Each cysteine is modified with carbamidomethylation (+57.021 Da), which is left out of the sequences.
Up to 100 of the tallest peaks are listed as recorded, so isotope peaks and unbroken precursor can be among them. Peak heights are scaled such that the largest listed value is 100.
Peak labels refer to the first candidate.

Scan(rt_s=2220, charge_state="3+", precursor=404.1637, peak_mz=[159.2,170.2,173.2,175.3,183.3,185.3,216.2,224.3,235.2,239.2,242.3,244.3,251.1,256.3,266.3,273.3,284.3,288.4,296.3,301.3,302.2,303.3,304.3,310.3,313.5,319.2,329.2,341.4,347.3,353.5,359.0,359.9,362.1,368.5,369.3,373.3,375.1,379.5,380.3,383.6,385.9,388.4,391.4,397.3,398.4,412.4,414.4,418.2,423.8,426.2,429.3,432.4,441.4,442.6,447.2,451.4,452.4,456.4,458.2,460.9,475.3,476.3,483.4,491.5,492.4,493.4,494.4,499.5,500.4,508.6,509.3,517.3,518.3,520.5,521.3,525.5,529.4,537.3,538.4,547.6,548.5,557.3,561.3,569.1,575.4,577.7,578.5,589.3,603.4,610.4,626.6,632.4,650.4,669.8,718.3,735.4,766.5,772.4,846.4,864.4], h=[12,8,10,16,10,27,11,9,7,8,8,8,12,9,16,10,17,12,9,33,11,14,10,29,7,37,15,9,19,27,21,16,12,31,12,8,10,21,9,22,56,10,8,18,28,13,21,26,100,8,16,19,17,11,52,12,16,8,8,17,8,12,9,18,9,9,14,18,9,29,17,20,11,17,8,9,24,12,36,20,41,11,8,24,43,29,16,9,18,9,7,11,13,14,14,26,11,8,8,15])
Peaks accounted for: 310.3: y2 +YK; 447.2: y3 +H; 575.4: y5 +GA; 288.4: y5^2+; 735.4: y6 +C; 368.5: y6^2+; 864.4: y7 +E; 476.3: b3 +CWE; 451.4: b7^2+; 347.3: b5^2+ or b2; 159.2: imm(W)
Peptide: CWECGAHYK (confidence 99%)
PTMs: only the fixed ones
Chemical formula: C52H71N15O15S2
Monoisotopic mass: 1209.4695 Da
Precursor error: -0.2 ppm
Matched intensity: 15%
Bond coverage: 5 of 8
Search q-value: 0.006
From protein: Cytochrome c oxidase subunit 5B, mitochondrial (COX5B, A0ABM5G0W0)
Location: 113-121
Taxon: Pogona vitticeps

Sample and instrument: Origin (species): Pogona vitticeps. Protease: trypsin. The peptides were measured on Orbitrap Fusion Lumos. Fragment masses are of low resolution, good to about 0.5 m/z.